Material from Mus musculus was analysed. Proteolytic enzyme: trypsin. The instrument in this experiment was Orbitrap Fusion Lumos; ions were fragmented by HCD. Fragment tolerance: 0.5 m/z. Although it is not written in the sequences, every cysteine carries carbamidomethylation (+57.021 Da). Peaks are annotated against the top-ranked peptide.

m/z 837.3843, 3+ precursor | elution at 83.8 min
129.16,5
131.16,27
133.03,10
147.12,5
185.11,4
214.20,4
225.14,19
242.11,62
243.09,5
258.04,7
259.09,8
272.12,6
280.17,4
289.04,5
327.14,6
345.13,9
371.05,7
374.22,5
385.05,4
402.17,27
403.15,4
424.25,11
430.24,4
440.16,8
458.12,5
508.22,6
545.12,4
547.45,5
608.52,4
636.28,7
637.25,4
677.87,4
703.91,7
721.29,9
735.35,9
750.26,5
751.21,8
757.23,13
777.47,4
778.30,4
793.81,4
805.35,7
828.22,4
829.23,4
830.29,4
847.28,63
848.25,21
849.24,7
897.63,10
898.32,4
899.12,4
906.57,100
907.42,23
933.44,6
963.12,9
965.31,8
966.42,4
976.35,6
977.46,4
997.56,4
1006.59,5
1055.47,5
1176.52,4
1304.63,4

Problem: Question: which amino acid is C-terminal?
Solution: R, arginine.

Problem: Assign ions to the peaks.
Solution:
* 272.12 = y2 +PR
* 750.26 = y6
* 847.28 = y7 +P
* 424.25 = y7^2
* 976.35 = y8 +E
* 1176.52 = y10 +VT
* 1304.63 = y11 +Q
* 721.29 = y12^2 +H
* 906.57 = y15^2 +PCL
* 963.12 = y16^2 +L
* 1006.59 = y17^2 +S
* 757.23 = y19^3 +CP
* 242.11 = b2 +LQ
* 402.17 = b3 +C
* 830.29 = y7-NH3
* 897.63 = y15-H2O^2
* 751.21 = y19-H2O^3
* 225.14 = b2-NH3
* 385.05 = b3-NH3
* 214.20 = a2
* 374.22 = a3
* 403.15 = b3 iso1
* 848.25 = y7 iso1
* 977.46 = y8 iso1

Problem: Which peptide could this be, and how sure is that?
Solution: LQCPSLPCLHQVTEPGTCCPR (high, 99%)

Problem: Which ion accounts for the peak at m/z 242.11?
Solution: m/z 242.11 is due to b2, that is, the first 2 residues (LQ), charge 1+.